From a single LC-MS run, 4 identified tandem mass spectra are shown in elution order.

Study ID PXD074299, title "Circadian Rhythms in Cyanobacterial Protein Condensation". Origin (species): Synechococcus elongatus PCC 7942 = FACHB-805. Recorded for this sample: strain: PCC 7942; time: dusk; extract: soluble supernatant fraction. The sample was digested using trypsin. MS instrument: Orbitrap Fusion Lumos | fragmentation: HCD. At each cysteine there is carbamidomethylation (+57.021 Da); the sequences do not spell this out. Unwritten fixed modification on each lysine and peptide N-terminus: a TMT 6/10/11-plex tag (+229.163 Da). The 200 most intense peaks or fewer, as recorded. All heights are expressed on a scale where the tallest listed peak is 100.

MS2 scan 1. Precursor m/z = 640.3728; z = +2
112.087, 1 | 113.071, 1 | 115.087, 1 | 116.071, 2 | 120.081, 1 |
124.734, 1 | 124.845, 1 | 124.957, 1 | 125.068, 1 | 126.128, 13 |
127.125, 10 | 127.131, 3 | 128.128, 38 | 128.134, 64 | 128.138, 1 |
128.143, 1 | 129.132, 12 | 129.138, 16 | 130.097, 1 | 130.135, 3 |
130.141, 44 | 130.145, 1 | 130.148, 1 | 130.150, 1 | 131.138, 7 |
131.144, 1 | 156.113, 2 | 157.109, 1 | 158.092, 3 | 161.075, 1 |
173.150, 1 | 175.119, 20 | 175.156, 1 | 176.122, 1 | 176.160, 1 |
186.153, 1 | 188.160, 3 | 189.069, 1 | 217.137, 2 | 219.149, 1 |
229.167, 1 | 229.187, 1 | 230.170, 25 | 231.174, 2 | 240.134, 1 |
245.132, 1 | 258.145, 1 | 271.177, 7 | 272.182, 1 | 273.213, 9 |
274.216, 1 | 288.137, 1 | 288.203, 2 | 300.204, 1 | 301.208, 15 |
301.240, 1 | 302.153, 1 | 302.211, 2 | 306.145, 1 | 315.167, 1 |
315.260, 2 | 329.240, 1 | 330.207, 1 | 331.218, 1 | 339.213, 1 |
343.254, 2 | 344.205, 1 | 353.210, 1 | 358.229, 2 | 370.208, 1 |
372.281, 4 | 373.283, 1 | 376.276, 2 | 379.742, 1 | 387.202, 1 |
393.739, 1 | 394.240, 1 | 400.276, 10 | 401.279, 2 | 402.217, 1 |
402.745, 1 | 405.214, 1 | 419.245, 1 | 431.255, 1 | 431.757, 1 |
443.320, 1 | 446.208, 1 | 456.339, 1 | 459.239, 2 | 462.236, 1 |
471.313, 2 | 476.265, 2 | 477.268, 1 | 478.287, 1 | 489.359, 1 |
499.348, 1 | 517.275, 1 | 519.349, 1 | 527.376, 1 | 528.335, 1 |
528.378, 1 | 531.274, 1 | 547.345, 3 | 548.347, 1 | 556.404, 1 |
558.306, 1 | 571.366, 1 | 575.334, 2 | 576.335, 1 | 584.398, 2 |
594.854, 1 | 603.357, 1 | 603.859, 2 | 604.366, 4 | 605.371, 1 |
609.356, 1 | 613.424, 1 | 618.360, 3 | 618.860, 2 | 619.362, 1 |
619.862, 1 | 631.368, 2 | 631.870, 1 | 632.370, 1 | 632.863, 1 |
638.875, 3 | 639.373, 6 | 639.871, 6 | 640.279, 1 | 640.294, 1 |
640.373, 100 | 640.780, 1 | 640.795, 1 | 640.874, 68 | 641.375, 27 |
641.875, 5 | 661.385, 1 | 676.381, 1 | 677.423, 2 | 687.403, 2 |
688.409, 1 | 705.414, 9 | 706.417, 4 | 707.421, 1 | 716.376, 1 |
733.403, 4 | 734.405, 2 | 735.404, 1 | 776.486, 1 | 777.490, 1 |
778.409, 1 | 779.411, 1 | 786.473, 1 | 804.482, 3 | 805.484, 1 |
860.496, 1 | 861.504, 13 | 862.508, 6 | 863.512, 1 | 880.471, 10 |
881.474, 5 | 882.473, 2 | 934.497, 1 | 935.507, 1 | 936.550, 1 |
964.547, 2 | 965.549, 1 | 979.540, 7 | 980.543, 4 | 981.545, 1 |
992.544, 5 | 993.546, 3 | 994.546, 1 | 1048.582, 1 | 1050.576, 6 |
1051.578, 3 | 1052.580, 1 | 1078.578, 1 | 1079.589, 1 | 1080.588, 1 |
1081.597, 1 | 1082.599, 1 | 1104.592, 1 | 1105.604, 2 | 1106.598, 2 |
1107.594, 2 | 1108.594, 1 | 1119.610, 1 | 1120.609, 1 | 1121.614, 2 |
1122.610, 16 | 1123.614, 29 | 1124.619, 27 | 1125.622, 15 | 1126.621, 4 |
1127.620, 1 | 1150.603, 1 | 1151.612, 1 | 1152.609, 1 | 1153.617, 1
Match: AVFGTVGMIR, firm, 99%
PTMs: only the fixed ones | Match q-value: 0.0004
Interpreted peaks: imm R-NH3 (112.09); imm F (120.08); reporter ion (126.13); reporter ion (127.13); reporter ion (127.13); reporter ion (128.13); reporter ion (128.13); reporter ion (128.14); reporter ion (128.14); reporter ion (129.13); reporter ion (129.14); reporter ion (130.14); reporter ion (130.14); reporter ion (130.15); reporter ion (130.15); reporter ion (131.14); reporter ion (131.14); y1-H2O (157.11); y1-NH3 (158.09); internal-GM-CO (161.08); y1 (175.12); y1 13C (176.12); internal-GM (189.07); internal-MI-CO (217.14); tag ion (230.17); tag ion 13C (231.17); internal-GTV-H2O (240.13); internal-MI (245.13); internal-GTV (258.15); y2-NH3 (271.18); y2-NH3 13C (272.18); a1 (273.21); a1 13C (274.22); internal-VGM (288.14); y2 (288.20); b1 (301.21); internal-GMI (302.15); b1 13C (302.21); internal-FGT (306.15); internal-GTVG (315.17); a2 (372.28); a2 13C (373.28); b2 (400.28); b2 13C (401.28); y3-NH3 (402.22); internal-VFGT (405.21); y3 (419.25); y4-NH3 (459.24); y4 (476.27); y4 13C (477.27); a3 (519.35); b3 (547.35); b3 13C (548.35); y5-NH3 (558.31); y5 (575.33); y5 13C (576.34); b4 (604.37); b4 13C (605.37); prec-H2O(2+) (631.37); prec-H2O(2+) 13C (631.87); prec-H2O(2+) 13C2 (632.37); prec-H2O(2+) 13C3 (632.86); prec(2+) (640.37); prec(2+) 13C (640.87); prec(2+) 13C2 (641.38); prec(2+) 13C3 (641.88); y6 (676.38); a5 (677.42); b5-H2O (687.40); b5-H2O 13C (688.41); b5 (705.41); b5 13C (706.42); b5 13C2 (707.42); y7-NH3 (716.38); y7 (733.40); y7 13C (734.41); y7 13C2 (735.40); a6 (776.49); a6 13C (777.49); b6-H2O (786.47); b6 (804.48); b6 13C (805.48); b7 (861.50); b7 13C (862.51); b7 13C2 (863.51); y8 (880.47); y8 13C (881.47); y8 13C2 (882.47); a8 (964.55); a8 13C (965.55); y9 (979.54); y9 13C (980.54); y9 13C2 (981.55); b8 (992.54); b8 13C (993.55); b8 13C2 (994.55)

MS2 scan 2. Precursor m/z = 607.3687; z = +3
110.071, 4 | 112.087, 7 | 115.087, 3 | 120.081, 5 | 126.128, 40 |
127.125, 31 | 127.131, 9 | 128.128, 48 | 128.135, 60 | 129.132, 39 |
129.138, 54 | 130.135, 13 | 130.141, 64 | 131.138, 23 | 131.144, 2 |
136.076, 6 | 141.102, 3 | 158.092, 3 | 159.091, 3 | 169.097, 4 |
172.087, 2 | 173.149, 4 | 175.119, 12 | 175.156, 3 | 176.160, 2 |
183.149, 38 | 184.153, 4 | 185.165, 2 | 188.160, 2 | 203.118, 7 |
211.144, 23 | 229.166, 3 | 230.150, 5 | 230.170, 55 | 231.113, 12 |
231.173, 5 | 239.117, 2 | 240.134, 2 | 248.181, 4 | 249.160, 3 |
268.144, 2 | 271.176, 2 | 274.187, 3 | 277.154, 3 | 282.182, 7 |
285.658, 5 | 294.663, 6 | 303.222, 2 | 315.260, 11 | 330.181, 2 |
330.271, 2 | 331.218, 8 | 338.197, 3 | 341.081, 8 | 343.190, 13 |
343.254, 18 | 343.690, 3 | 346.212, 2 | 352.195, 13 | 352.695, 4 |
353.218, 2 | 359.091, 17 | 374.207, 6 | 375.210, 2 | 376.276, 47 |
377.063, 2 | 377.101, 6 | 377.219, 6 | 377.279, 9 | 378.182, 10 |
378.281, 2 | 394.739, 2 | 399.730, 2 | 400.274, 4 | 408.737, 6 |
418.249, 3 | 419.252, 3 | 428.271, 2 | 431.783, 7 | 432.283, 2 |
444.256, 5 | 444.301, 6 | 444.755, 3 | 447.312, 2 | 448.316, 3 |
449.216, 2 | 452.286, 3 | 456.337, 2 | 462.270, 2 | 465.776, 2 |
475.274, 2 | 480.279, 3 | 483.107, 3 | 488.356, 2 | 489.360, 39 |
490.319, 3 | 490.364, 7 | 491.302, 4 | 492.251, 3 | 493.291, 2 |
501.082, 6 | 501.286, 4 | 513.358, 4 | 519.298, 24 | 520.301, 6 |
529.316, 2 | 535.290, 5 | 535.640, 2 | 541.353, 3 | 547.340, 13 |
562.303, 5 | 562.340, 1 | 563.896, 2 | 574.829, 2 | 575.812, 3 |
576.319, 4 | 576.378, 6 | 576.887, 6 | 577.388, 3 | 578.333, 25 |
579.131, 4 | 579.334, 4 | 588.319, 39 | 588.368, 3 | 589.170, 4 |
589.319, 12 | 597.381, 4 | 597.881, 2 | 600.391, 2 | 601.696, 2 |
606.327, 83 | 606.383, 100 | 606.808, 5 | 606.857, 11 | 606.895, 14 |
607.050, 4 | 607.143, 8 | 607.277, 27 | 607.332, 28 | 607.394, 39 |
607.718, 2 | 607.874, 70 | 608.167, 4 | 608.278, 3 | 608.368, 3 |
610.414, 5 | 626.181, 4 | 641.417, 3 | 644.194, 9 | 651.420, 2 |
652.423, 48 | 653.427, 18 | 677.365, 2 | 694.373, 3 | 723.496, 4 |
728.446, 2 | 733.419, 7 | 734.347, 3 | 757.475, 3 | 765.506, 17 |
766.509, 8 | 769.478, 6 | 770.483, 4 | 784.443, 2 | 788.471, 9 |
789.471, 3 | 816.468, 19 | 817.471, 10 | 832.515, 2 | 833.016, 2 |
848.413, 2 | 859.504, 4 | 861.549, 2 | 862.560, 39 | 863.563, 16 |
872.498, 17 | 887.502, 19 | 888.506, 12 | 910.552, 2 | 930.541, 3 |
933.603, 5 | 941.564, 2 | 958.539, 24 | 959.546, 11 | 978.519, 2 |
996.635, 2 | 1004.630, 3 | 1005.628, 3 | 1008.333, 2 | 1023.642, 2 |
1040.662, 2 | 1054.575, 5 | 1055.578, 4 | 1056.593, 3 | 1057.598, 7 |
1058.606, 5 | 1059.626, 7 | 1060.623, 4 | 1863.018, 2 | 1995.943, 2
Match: TSTSPIAAPLYLK, firm, 99%
PTMs: only the fixed ones | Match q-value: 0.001
Interpreted peaks: reporter ion (126.13); reporter ion (127.13); reporter ion (127.13); reporter ion (128.13); reporter ion (128.14); reporter ion (129.13); reporter ion (129.14); reporter ion (130.14); reporter ion (130.14); reporter ion (131.14); reporter ion (131.14); imm Y (136.08); tag ion (230.17); tag ion 13C (231.17); internal-AAP (240.13); internal-PIA (282.18); a1 (303.22); b1 (331.22); internal-PIAA (353.22); internal-PLY (374.21); internal-PLY 13C (375.21); y1 (376.28); b2 (418.25); y5(2+) (431.78); y5(2+) 13C (432.28); y2 (489.36); y2 13C (490.36); a3 (491.30); b3-H2O (501.29); b3 (519.30); b3 13C (520.30); b4-H2O (588.32); b4-H2O 13C (589.32); prec-NH3(3+) (601.70); y3 (652.42); y3 13C (653.43); y4 (765.51); y4 13C (766.51); a6 (788.47); a6 13C (789.47); b6 (816.47); b6 13C (817.47); a7 (859.50); y5 (862.56); y5 13C (863.56); b7 (887.50); b7 13C (888.51); prec(2+) (910.55); a8 (930.54); y6 (933.60); b8 (958.54); b8 13C (959.55); y7 (1004.63); y7 13C (1005.63)

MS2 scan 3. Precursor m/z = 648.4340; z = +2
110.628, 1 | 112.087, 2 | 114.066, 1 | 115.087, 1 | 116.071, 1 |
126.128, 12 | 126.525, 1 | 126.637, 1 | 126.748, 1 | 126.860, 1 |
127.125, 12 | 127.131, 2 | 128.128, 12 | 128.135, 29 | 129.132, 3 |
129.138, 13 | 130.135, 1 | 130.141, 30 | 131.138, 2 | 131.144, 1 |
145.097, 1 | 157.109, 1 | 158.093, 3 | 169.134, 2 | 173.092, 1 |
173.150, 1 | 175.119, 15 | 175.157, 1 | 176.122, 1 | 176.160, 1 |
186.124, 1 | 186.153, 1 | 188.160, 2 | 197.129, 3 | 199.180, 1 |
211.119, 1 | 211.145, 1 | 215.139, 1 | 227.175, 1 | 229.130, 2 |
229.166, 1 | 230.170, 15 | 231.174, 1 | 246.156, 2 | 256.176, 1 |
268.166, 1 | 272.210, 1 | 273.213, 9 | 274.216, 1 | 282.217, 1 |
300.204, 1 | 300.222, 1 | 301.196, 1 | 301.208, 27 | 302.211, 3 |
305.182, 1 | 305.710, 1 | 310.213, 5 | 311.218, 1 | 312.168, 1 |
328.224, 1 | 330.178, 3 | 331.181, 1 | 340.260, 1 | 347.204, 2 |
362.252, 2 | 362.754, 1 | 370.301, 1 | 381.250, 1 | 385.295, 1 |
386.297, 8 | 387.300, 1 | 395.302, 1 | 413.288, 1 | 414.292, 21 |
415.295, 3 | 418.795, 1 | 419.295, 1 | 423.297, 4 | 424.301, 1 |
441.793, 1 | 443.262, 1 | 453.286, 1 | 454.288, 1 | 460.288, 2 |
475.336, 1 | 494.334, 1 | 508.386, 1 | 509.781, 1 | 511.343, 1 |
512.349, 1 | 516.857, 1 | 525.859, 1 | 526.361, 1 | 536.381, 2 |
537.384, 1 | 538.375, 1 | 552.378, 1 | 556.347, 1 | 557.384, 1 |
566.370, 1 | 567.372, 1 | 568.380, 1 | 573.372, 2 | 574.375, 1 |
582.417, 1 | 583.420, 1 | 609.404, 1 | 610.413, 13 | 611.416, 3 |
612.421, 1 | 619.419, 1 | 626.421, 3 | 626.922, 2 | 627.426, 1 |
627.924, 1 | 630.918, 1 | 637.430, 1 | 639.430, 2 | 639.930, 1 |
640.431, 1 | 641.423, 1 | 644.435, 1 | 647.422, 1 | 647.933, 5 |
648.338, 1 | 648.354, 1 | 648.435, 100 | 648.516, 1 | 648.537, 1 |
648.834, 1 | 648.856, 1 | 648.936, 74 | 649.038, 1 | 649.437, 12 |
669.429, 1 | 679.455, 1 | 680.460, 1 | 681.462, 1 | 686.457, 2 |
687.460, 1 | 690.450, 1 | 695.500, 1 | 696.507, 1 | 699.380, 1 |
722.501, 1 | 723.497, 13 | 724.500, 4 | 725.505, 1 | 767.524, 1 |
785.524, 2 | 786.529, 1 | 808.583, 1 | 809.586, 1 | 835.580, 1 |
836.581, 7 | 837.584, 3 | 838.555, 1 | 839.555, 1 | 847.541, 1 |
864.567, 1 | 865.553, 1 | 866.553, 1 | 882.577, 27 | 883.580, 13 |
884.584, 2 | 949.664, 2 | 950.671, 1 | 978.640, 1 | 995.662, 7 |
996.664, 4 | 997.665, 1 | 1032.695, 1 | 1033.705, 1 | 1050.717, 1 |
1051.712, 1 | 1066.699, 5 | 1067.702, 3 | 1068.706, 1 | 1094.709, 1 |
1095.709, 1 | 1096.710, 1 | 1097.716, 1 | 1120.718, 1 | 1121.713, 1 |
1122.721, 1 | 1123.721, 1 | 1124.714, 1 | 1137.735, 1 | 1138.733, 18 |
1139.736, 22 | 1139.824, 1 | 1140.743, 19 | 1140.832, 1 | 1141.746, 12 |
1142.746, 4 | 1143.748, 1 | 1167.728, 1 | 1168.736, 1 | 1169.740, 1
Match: ALPVILLTAR, firm, 99%
PTMs: only the fixed ones | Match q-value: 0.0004 | Organism: Synechococcus elongatus
Interpreted peaks: imm R-NH3 (112.09); reporter ion (126.13); reporter ion (127.13); reporter ion (127.13); reporter ion (128.13); reporter ion (128.14); reporter ion (129.13); reporter ion (129.14); reporter ion (130.14); reporter ion (130.14); reporter ion (131.14); reporter ion (131.14); internal-TA-CO (145.10); y1-H2O (157.11); y1-NH3 (158.09); internal-PV-CO (169.13); internal-TA (173.09); y1 (175.12); y1 13C (176.12); internal-PV (197.13); internal-IL-CO (199.18); internal-LP (211.15); internal-LT (215.14); internal-IL (227.18); y2-NH3 (229.13); tag ion (230.17); tag ion 13C (231.17); y2 (246.16); a1 (273.21); a1 13C (274.22); b1 (301.21); b1 13C (302.21); internal-LPV (310.21); internal-LPV 13C (311.22); internal-LLT (328.22); y3-NH3 (330.18); y3-NH3 13C (331.18); internal-ILL (340.26); y3 (347.20); a2 (386.30); a2 13C (387.30); b2 (414.29); b2 13C (415.30); internal-LPVI (423.30); internal-LPVI 13C (424.30); y8(2+) (441.79); y4-NH3 (443.26); y4 (460.29); b3 (511.34); internal-PVILL (536.38); internal-PVILL 13C (537.38); y5-NH3 (556.35); y5 (573.37); y5 13C (574.38); a4 (582.42); a4 13C (583.42); b4 (610.41); b4 13C (611.42); b4 13C2 (612.42); internal-PVILLT (637.43); prec-H2O(2+) (639.43); prec-H2O(2+) 13C (639.93); prec-H2O(2+) 13C2 (640.43); prec(2+) (648.44); y6-NH3 (669.43); y6 (686.46); y6 13C (687.46); a5 (695.50); a5 13C (696.51); b5 (723.50); b5 13C (724.50); b5 13C2 (725.51); y7 (785.52); y7 13C (786.53); a6 (808.58); a6 13C (809.59); b6 (836.58); b6 13C (837.58); y8-H2O (864.57); y8-NH3 (865.55); y8-NH3 13C (866.55); y8 (882.58); y8 13C (883.58); y8 13C2 (884.58); b7 (949.66); b7 13C (950.67); y9-NH3 (978.64); y9 (995.66); y9 13C (996.66); y9 13C2 (997.67); b8-H2O (1032.70); b8-H2O 13C (1033.71); b8 (1050.72); b8 13C (1051.71)

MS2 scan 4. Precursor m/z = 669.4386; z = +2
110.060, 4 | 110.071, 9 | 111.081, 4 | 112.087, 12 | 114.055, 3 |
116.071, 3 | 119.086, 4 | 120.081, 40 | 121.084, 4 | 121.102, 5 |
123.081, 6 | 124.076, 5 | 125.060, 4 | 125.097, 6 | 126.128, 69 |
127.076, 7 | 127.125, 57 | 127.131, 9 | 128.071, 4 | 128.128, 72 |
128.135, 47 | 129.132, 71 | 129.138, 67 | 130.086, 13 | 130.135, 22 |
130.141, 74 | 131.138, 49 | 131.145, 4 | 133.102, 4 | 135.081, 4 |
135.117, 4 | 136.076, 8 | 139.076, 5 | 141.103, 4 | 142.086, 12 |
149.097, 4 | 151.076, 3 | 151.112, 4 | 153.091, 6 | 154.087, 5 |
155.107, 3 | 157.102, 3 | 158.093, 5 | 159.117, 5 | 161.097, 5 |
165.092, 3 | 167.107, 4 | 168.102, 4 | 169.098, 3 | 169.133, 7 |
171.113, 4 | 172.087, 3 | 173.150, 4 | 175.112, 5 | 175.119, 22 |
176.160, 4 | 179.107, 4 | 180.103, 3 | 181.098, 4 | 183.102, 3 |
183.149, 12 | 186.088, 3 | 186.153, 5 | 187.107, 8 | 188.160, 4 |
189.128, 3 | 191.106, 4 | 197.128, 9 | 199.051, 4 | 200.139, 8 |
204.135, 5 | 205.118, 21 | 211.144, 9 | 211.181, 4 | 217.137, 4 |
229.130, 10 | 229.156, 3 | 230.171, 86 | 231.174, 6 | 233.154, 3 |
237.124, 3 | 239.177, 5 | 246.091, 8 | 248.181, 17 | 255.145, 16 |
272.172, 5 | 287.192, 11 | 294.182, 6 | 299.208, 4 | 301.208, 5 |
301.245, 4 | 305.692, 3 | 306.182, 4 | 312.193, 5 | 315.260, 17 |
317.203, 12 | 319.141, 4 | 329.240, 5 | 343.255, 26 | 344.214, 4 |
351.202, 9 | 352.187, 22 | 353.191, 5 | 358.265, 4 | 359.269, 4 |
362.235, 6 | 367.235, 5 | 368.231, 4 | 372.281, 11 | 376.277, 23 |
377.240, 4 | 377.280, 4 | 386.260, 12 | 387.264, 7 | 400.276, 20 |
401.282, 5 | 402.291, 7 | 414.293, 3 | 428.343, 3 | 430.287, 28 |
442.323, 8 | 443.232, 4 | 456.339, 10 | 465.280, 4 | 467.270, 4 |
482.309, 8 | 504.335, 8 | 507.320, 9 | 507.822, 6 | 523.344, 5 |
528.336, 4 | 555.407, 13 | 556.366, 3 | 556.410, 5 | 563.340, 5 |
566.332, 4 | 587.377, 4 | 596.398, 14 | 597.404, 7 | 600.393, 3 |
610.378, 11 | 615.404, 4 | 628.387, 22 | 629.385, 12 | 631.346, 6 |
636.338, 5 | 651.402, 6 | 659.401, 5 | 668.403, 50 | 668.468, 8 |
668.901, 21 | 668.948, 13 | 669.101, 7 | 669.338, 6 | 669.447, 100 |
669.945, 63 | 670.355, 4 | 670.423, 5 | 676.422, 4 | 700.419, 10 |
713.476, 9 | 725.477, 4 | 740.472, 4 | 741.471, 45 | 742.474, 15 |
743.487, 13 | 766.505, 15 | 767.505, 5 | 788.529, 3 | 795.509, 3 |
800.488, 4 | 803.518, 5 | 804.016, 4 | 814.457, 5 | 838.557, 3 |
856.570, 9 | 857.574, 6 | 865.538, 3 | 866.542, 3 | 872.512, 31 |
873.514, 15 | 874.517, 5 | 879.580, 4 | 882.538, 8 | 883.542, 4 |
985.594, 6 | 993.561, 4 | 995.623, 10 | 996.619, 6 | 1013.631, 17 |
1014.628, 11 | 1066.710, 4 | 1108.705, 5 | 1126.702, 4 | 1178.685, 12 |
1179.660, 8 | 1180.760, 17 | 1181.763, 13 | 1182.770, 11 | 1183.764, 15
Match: LLSLSLPLPR, good, 90%
PTMs: only the fixed ones | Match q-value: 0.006 | Organism: Synechococcus elongatus
Interpreted peaks: imm R-NH3 (112.09); reporter ion (126.13); reporter ion (127.13); reporter ion (127.13); reporter ion (128.13); reporter ion (128.14); reporter ion (129.13); reporter ion (129.14); reporter ion (130.14); reporter ion (130.14); reporter ion (131.14); reporter ion (131.15); y1-NH3 (158.09); y1 (175.12); tag ion (230.17); tag ion 13C (231.17); y2-NH3 (255.15); y2 (272.17); a1 (315.26); b1 (343.26); y3-NH3 (368.23); a2 (428.34); b2 (456.34); y4-NH3 (465.28); y4 (482.31); prec(2+) (669.45); prec(2+) 13C (669.95); b5-H2O (725.48); b5 (743.49); y7 (795.51); b6-H2O (838.56); b6 (856.57); b6 13C (857.57); y8 (882.54); y8 13C (883.54); y9 (995.62); y9 13C (996.62); b8 (1066.71)